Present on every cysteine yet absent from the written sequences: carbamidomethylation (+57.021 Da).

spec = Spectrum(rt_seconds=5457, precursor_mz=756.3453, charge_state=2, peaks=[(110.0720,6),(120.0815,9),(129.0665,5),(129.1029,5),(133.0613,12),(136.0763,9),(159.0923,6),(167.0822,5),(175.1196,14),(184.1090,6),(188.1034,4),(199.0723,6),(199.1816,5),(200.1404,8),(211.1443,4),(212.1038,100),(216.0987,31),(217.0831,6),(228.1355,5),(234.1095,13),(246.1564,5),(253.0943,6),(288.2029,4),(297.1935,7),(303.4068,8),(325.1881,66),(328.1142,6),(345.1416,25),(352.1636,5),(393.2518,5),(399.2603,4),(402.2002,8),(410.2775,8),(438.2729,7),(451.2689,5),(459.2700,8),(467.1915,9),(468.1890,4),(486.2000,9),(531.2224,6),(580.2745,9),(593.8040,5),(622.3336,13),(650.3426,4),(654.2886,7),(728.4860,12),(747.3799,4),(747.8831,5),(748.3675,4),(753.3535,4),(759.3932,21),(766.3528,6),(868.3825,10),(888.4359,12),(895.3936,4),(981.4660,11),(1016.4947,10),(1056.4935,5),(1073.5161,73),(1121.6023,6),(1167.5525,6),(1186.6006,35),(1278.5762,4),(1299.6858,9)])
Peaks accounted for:
mz,ion
133.0613,y1
234.1095,y2
402.2002,y4
654.2886,y6
753.3535,y7
868.3825,y8
981.4660,y9
1167.5525,y10
216.0987,b2
345.1416,b3
531.2224,b4
1278.5762,b11
217.0831,y2-NH3
199.0723,b2-NH3
328.1142,b3-NH3
188.1034,a2
352.1636,internal-DVH
467.1915,internal-DVHD
110.0720,Imm-H
159.0923,Imm-W
Candidates:
1. TNEWIDVHDPATN, probability 0.99
Calculated monoisotopic mass: 1510.6688 Da; Backbone bonds with an ion: 9 of 12; Termini: one end was not made by the enzyme; Residues the ladder does not order: T1-N2, H8-D9, P10-A11

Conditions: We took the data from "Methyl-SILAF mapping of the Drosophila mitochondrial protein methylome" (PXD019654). Sample organism: Drosophila melanogaster. The proteins were cleaved with trypsin. Ion dissociation was performed by HCD.